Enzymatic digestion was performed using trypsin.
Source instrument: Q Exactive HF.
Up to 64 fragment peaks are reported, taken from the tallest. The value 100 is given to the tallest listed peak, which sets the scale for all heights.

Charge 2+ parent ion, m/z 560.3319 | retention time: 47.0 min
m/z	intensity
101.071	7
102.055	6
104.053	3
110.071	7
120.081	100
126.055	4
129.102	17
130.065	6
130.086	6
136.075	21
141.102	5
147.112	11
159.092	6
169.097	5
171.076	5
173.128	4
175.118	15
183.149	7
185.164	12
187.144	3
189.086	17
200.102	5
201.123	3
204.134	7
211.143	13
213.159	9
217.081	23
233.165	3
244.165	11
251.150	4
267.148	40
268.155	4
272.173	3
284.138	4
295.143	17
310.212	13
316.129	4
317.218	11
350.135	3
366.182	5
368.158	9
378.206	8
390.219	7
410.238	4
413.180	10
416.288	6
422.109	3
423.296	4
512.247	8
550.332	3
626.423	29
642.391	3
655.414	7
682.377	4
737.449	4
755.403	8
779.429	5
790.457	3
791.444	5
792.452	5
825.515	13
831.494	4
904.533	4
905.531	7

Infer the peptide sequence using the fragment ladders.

The precursor at m/z 560.3319 with charge 2+ has a neutral mass of 1118.649 Da.

Stepping through the y ions from the C-terminus, beginning from water plus a proton (19.018):
y1 147.112: +128.094 = K
y2 204.134: +57.022 = G
y3 317.218: +113.084 = L/I
y4 416.288: +99.070 = V
y6 626.423: +210.135 = possibly L/I + P (order not shown)
y8 825.515: +199.092 = possibly A + Q (order not shown)
MH+ minus the last y ion: 294.14 = a mass that would fit F + F

b series (read from the N-terminus; start 1.007, a proton):
b2 295.143: +294.136 = a mass that would fit F + F
b3 366.182: +71.039 = A

Joining the ladders at b 366.182 and y 626.423: 128.06 = Q

Sequence with mass gaps: <294.136>AQ<210.135>VLGK. L is written for L/I.

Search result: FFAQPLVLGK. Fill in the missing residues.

Gap 294.136 -> FF (294.137)
Gap 210.135 -> PL (210.137)
Total: 1118.649 Da calculated, 1118.649 Da from the precursor.

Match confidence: 99%
Labelled peaks:
y1 147.112
y2 204.134
y3 317.218
y4 416.288
y6 626.423
y8 825.515
b2 295.143
b3 366.182
y1-18 129.102
y1-17 130.086
y7-17 737.449
a2 267.148
internal PL-28 183.149
internal LV-28 185.164
internal AQ 200.102
internal PL 211.143
internal LV 213.159
internal PLV 310.212
internal AQPL 410.238
internal PLVL 423.296
Q immonium 101.071
F immonium 120.081